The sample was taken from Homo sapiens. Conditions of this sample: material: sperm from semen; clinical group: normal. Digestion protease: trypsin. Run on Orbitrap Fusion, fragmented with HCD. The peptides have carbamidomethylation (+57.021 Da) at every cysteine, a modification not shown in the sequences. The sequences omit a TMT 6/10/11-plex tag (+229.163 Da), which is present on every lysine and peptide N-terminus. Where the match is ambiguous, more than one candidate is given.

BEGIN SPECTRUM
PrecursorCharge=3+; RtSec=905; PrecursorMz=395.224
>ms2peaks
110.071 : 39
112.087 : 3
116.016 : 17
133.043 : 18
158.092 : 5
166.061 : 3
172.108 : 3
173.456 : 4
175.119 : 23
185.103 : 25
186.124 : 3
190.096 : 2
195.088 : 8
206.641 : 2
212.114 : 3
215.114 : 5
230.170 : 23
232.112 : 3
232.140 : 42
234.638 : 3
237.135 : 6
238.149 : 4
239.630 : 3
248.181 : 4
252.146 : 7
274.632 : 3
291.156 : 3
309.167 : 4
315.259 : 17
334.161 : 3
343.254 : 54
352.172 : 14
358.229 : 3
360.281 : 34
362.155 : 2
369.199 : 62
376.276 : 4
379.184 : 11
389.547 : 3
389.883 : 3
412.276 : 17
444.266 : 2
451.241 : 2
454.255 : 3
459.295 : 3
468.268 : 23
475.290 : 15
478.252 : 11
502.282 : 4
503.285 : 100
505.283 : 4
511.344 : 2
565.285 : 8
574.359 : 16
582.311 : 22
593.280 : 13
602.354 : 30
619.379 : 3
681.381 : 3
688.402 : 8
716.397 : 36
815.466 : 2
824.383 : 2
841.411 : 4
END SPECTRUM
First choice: ICVNVHGR
Chance of being right: 0.99
Modified residues: only the fixed ones
Calculated mass: 1182.6495 Da
Bond coverage: 7 of 7
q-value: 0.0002
Precursor neutral mass: 1182.650 Da
Residues the ladder does not order: none
Interpreted peaks: [(110.071, "imm(H)"), (112.087, "imm(R-NH3)"), (133.043, "imm(C(cam))"), (158.092, "y1-NH3"), (175.119, "y1"), (185.103, "y3^2+"), (195.088, "internal HG"), (215.114, "y2-NH3"), (230.170, "tag ion"), (232.140, "y2"), (234.638, "y4^2+"), (237.135, "internal VH"), (315.259, "a1"), (343.254, "b1"), (352.172, "y3-NH3"), (369.199, "y3"), (389.547, "p-NH3^3+"), (389.883, "p-NH3^3+ isotope"), (451.241, "y4-NH3"), (468.268, "y4"), (475.290, "a2"), (503.285, "b2"), (565.285, "y5-NH3"), (574.359, "a3"), (582.311, "y5"), (602.354, "b3"), (681.381, "y6"), (688.402, "a4"), (716.397, "b4"), (815.466, "b5"), (824.383, "y7-NH3"), (841.411, "y7")]